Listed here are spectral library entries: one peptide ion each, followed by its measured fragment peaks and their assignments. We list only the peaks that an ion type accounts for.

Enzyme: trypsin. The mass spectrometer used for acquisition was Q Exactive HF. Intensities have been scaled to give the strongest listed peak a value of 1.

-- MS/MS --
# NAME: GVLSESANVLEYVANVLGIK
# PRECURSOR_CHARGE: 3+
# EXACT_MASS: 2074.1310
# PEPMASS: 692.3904
976.581:1.00[y9+] 714.456:0.88[y7+] 263.138:0.69[int. YV] 813.520:0.55[y8+] 270.182:0.53[b3+]
1105.626:0.49[y10+] 157.098:0.45[b2+] 147.113:0.44[y1+] 1218.719:0.43[y11+] 430.303:0.42[y4+]
317.220:0.39[y3+] 235.145:0.33[int. YV-CO] 643.409:0.32[y6+] 201.123:0.29[int. LS] 243.137:0.28[int. LE]
398.243:0.27[int. ANVL]
Est. probability: 0.99

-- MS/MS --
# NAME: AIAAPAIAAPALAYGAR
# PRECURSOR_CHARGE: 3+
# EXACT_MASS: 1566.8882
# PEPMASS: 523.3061
818.454:1.00[y8+] 157.134:0.93[a2+] 169.098:0.88[int. AP] 185.129:0.58[b2+] 256.166:0.47[b3+]
282.182:0.40[int. PAI] 537.277:0.38[y5+] 353.219:0.37[int. IAAP] 141.103:0.36[int. AP-CO] 650.364:0.36[y6+]
495.294:0.34[b6+] 960.529:0.30[y10+] 424.257:0.30[b5+] 311.172:0.29[int. AAPA] 466.242:0.28[y4+]
721.400:0.24[y7+] 240.135:0.23[int. AAP] 889.490:0.21[y9+] 175.120:0.20[y1+] 409.731:0.17[y8++]
608.379:0.16[b7+] 327.203:0.15[b4+] 303.178:0.14[y3+] 136.076:0.12[Y immonium] 396.262:0.11[a5+]
1073.610:0.10[y11+] 679.416:0.07[b8+] 286.153:0.06[y3-NH3+] 449.215:0.06[y4-NH3+]
Est. probability: 0.99

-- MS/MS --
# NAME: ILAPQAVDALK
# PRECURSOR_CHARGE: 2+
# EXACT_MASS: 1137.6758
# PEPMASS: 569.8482
86.097:1.00[L/I immonium] 227.176:0.55[b2+] 199.181:0.52[a2+] 147.113:0.14[y1+] 226.119:0.13[int. PQ]
129.103:0.09[y1-H2O+] 101.071:0.08[Q immonium] 297.156:0.08[int. APQ] 616.366:0.07[y6+] 84.082:0.06[K-NH3 immonium]
421.244:0.05[y8++] 298.213:0.05[b3+] 130.087:0.05[y1-NH3+] 141.103:0.05[int. AP-CO] 841.481:0.05[y8+]
331.235:0.04[y3+] 511.250:0.04[int. PQAVD] 169.097:0.04[int. AP] 545.331:0.04[y5+] 446.262:0.03[y4+]
Est. probability: 0.99

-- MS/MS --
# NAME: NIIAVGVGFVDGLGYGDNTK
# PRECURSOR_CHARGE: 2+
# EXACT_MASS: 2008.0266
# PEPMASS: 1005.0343
228.135:1.00[b2+] 200.140:0.85[a2+] 341.219:0.61[b3+] 412.257:0.40[b4+] 1342.641:0.40[y13+]
924.442:0.38[y9+] 1499.719:0.36[y15+ M+1] 754.336:0.36[y7+] 1498.724:0.34[y15+] 534.253:0.23[y5+]
1039.474:0.18[y10+] 1668.834:0.14[y17+] 185.129:0.13[int. IA] 1285.618:0.13[y12+] 1597.788:0.12[y16+]
1138.546:0.12[y11+] 697.318:0.12[y6+] 1442.694:0.11[y14+ M+1] 568.350:0.10[b6+] 511.328:0.10[b5+]
867.422:0.10[y8+] 1441.683:0.10[y14+] 143.118:0.09[int. AV-CO] 147.113:0.09[y1+] 171.113:0.09[int. AV]
Est. probability: 0.99

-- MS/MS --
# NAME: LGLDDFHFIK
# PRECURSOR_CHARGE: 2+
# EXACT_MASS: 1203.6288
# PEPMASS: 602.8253
143.118:1.00[a2+] 86.097:0.54[L/I immonium] 256.202:0.31[a3+] 147.113:0.16[y1+] 120.081:0.14[F immonium]
129.103:0.13[y1-H2O+] 921.450:0.12[y7+] 84.082:0.12[K-NH3 immonium] 515.189:0.10[int. DDFH] 130.087:0.10[y1-NH3+]
110.072:0.09[H immonium] 1034.533:0.07[y8+] 691.397:0.04[y5+] 285.135:0.03[int. FH] 806.418:0.03[y6+]
798.384:0.03[b7+]
Est. probability: 0.98

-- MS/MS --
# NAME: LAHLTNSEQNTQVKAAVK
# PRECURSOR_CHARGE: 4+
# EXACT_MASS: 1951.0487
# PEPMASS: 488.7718
322.188:1.00[b3+] 147.113:0.93[y1+] 535.308:0.69[y10-NH3++] 534.814:0.43[y10-H2O++] 516.351:0.36[y5+]
251.151:0.36[int. HL] 615.419:0.34[y6+] 209.105:0.33[int. AH] 388.256:0.33[y4+] 536.319:0.31[b5+]
737.398:0.26[b7+] 246.182:0.26[y2+] 435.272:0.24[b4+] 370.246:0.24[y4-H2O+] 650.364:0.24[b6+]
743.482:0.21[y7+] 479.787:0.21[y9++] 317.218:0.19[y3+] 217.082:0.19[int. SE] 844.525:0.18[y8+]
189.087:0.18[int. SE-CO] 422.767:0.18[y8++] 230.114:0.17[int. TQ] 543.819:0.17[y10++] 719.386:0.17[b7-H2O+]
223.156:0.16[int. HL-CO]
Est. probability: 0.99